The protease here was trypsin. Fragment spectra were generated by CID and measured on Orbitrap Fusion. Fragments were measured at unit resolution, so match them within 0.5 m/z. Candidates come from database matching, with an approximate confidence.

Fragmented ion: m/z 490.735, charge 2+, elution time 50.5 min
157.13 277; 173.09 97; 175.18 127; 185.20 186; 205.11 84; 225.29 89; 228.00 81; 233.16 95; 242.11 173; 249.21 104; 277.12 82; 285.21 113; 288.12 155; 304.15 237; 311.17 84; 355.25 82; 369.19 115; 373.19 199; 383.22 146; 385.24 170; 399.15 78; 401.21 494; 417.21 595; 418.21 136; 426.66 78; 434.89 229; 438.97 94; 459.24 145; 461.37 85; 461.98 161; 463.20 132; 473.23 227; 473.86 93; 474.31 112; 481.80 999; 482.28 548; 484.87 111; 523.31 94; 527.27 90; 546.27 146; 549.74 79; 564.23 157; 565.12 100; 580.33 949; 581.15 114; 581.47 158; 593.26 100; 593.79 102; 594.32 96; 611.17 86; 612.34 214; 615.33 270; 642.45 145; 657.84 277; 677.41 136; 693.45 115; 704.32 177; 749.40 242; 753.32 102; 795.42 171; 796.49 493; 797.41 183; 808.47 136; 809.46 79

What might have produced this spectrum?
  GDDLYIER (very strong, 99%)

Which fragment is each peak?
157.13 (y1-H2O), 173.09 (b2), 175.18 (y1), 288.12 (b3), 304.15 (y2), 399.15 (y3-H2O), 401.21 (b4), 417.21 (y3), 418.21 (y3+i), 481.80 (prec-H2O(2+)), 546.27 (b5-H2O), 564.23 (b5), 580.33 (y4), 581.15 (y4+i), 677.41 (b6), 693.45 (y5), 808.47 (y6), 809.46 (y6+i)

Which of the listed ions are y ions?
y1, y2, y3, y4, y5 and y6.